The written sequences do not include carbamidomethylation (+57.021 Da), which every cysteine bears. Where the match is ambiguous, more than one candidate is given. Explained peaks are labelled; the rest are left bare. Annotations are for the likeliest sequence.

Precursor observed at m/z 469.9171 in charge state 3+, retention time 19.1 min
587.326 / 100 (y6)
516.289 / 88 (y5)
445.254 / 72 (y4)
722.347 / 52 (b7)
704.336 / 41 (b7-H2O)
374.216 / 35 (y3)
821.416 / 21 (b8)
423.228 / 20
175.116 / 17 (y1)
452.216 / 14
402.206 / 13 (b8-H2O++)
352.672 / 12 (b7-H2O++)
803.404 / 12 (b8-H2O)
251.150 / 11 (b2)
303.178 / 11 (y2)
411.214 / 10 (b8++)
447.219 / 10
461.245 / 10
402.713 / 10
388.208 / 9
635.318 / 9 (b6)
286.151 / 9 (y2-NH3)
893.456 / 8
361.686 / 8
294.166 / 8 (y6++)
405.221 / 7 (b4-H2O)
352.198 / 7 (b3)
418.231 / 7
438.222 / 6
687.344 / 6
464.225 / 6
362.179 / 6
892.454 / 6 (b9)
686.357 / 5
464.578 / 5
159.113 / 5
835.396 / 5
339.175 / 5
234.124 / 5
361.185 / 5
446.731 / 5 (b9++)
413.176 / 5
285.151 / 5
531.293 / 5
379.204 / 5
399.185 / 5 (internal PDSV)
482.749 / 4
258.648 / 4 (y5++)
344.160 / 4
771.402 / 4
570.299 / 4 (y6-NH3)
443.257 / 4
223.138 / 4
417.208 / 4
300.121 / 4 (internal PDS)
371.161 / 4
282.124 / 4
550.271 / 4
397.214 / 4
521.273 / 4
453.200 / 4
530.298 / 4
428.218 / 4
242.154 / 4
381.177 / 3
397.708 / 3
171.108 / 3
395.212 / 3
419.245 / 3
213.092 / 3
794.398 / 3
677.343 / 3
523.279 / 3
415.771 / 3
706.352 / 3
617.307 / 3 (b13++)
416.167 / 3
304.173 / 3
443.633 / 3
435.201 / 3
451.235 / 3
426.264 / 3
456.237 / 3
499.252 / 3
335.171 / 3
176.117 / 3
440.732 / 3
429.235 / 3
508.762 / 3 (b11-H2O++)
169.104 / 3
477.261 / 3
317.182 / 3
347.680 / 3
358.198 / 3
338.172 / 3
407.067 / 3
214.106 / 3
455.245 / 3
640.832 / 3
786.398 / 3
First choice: LHTAPDSVAAAAQR
Assignment confidence: very high, 99%
Mods: none; Molecular formula: C59H98N20O20; Theoretical neutral mass: 1406.7266 Da; Error: +2.0 ppm; Explained intensity: 63%; Bond coverage: 10 of 13; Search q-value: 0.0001

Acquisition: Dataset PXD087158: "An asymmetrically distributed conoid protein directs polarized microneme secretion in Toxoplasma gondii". The origin of the sample is Toxoplasma gondii ME49. Sample details: extract: streptavidin enrichment of biotinylated proteins, in-gel tryptic digest. The peptides result from digestion with trypsin.